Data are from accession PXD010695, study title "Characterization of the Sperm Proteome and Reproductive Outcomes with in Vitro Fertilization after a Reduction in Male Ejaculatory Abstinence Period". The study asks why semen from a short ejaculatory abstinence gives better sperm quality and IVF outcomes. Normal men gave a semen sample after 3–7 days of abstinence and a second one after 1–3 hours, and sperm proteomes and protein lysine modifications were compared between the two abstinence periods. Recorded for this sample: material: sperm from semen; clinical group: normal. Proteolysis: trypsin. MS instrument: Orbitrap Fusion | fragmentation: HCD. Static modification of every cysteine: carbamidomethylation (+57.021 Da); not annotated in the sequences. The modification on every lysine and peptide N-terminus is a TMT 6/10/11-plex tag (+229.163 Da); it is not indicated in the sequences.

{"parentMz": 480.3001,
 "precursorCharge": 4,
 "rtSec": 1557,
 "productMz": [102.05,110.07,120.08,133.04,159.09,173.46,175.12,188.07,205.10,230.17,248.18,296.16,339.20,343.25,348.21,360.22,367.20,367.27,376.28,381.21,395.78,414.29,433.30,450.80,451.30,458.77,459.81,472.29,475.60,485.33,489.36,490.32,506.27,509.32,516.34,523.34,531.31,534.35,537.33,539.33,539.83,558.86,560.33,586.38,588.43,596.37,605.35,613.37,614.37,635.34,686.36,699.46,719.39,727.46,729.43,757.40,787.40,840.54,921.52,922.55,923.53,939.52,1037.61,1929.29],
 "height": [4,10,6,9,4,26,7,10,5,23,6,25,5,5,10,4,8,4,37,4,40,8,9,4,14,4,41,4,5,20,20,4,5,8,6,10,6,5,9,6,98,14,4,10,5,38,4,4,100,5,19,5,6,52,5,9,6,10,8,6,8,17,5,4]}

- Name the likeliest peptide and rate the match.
  LAAEILCQGKK, very strong, 99%

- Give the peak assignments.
  imm(E) = 102.05, imm(C(cam)) = 133.04, whole tag = 230.17, b1 = 343.25, y5^3+ = 360.22, y2^2+ = 367.27, y1 = 376.28, y3^2+ = 395.78, b2 = 414.29, y4-NH3^2+ = 451.30, y4^2+ = 459.81, b3 = 485.33, y5-NH3^2+ = 531.31, y5^2+ = 539.83, a4 = 586.38, y6^2+ = 596.37, b4 = 614.37, a5 = 699.46, b5 = 727.46, b6 = 840.54